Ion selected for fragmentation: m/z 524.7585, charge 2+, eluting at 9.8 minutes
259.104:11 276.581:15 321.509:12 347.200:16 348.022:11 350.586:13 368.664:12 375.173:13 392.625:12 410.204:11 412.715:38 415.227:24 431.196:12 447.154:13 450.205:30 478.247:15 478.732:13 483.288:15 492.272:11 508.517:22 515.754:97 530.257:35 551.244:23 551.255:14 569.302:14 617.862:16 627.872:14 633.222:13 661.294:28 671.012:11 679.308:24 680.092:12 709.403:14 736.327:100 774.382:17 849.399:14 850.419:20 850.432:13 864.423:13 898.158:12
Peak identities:
mz,ion
368.664,y8++
410.204,b5-NH3
412.715,b9-H2O++
450.205,y4
478.732,b10-NH3++
515.754,prec-H2O++
551.244,y5
661.294,y7-H2O
679.308,y7
709.403,b8-H2O
736.327,y8
849.399,y9
Sequence: QALGGATKDMG [99%]
Modified residues: none; Elemental formula: C42H73N13O16S; Monoisotopic mass: 1047.5019 Da; Error: +0.5 ppm; Measured neutral mass: 1047.502 Da; Residues whose order the peaks leave open: Q1-A2, G5-A6, K8-G11

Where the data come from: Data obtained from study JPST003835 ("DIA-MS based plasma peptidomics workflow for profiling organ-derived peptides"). In terms of species, the sample is from Mus musculus. Digestion enzyme: none used. Data were collected on timsTOF HT.